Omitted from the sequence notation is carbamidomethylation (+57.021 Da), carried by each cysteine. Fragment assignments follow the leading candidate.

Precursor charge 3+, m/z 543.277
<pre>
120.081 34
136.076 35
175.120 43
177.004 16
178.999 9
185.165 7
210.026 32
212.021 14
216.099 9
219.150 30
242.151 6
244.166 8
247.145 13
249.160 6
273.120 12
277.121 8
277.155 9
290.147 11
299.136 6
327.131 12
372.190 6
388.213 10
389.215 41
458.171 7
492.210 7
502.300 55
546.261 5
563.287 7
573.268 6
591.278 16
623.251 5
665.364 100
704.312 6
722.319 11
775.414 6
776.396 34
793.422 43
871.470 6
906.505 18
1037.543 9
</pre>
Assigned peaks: [(120.08, "immonium F"), (136.08, "immonium Y"), (175.12, "y1"), (216.10, "internal-SGA"), (219.15, "a2"), (242.15, "internal-LQ"), (247.15, "b2"), (249.16, "internal-YL-CO"), (273.12, "y2-NH3"), (277.12, "internal-FE"), (277.16, "internal-YL"), (290.15, "y2"), (372.19, "y3-NH3"), (388.21, "y6-H2O^2"), (389.22, "y3"), (502.30, "y4"), (563.29, "a6"), (573.27, "b6-H2O"), (591.28, "b6"), (665.36, "y5"), (704.31, "b7-H2O"), (722.32, "b7"), (775.41, "y6-H2O"), (776.40, "y6-NH3"), (793.42, "y6"), (906.51, "y7"), (1037.54, "y8")]
Best hit: VFESGAMLQYLVDR - 99%
Modified residues: none
Calculated mass: 1626.8076 Da
Intensity explained: 81%
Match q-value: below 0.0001
Measured neutral mass: 1626.809 Da

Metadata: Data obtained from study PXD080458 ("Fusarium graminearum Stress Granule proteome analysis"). Sample from Fusarium graminearum. The protein sample was treated with trypsin for digestion. Instrument: Q Exactive.